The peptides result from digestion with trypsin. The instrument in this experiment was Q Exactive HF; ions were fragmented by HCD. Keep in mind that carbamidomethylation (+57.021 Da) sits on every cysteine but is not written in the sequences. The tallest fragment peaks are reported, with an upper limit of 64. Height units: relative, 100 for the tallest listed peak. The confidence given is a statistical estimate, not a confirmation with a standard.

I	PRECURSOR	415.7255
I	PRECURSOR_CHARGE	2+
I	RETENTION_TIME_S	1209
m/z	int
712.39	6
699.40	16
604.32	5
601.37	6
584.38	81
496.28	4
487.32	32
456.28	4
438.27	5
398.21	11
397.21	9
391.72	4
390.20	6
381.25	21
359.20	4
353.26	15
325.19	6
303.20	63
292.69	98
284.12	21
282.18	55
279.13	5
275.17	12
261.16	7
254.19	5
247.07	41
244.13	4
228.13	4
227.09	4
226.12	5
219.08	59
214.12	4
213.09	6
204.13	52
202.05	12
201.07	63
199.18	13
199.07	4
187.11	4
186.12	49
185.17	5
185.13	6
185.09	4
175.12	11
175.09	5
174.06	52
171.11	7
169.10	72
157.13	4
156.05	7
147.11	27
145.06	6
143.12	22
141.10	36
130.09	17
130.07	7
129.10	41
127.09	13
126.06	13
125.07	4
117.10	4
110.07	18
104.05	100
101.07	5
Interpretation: MDPAIVGK
Confidence: 99%
Modified residues: none; Elemental formula: C36H63N9O11S; Precursor mass error: -0.4 ppm; Intensity explained: 70%; Bond coverage: 6 of 7; Residues the ladder does not order: A4-I5
Matched peaks:
Imm-M: 104.05
y6^2+: 292.69
y6: 584.38
int PA: 169.10
y3: 303.20
a2: 219.08
int PAI: 282.18
y2: 204.13
y2-18: 186.12
y1-18: 129.10
b2: 247.07
int PA-28: 141.10
y5: 487.32
y1: 147.11
int DPA: 284.12
int PAIV: 381.25
y1-17: 130.09
y7: 699.40
int DPAI: 397.21
int DP: 213.09
int AI: 185.13
int PAIVG: 438.27
y2-17: 187.11
int DP-28: 185.09
int AI-28: 157.13